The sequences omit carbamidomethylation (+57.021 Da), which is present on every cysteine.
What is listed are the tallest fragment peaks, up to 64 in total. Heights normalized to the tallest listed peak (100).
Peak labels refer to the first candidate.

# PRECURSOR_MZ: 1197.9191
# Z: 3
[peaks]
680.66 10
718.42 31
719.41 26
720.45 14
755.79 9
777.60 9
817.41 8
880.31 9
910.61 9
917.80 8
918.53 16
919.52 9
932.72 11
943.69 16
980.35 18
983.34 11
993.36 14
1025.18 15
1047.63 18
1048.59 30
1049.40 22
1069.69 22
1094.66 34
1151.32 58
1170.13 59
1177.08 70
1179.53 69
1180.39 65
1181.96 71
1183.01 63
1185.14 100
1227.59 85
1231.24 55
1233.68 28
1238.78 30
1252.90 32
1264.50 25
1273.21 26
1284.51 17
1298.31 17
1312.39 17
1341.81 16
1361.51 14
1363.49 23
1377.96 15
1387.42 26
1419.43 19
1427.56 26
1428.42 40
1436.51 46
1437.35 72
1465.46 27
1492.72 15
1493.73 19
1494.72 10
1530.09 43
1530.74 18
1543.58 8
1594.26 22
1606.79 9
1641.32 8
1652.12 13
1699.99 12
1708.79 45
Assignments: {"y6": 718.42, "y7": 817.41, "y8": 918.53, "y9": 1047.63, "y12": 1361.51, "y13": 1492.72, "b20++": 1179.53, "b24++": 1387.42, "b25++": 1436.51, "b26++": 1465.46, "b27++": 1530.09, "b28++": 1594.26, "b29++": 1652.12, "b30++": 1708.79, "b20-H2O++": 1170.13, "b17++ or b8-NH3": 993.36, "y11 or y22++": 1233.68, "y8 iso1": 919.52}
Sequences that fit:
1. M(ox)FFLIDKVNAFNQDITALMQGEETVGEEDIR as its M+2 isotope (tentative)
2. MFFLIDKVNAFNQDITALM(ox)QGEETVGEEDIR as its M+2 isotope (speculative)
3. M(ox)FFLIDKVNAFN(deam)QDITALMQGEETVGEEDIR as its M+1 isotope (speculative)
4. M(ox)FFLIDKVN(deam)AFNQDITALMQGEETVGEEDIR as its M+1 isotope (speculative)
Taxon: Homo sapiens | Observed mass: 3590.735 Da (M+2 peak)

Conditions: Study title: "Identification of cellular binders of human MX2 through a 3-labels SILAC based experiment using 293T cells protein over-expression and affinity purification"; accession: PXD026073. The sample under study is from Homo sapiens. Conditions of this sample: strain: 293T; material: cell lysate; extract: streptavidin affinity purification. enzyme=trypsin. Spectrometer: LTQ Orbitrap Velos. Fragment masses are of low resolution, good to about 0.5 m/z.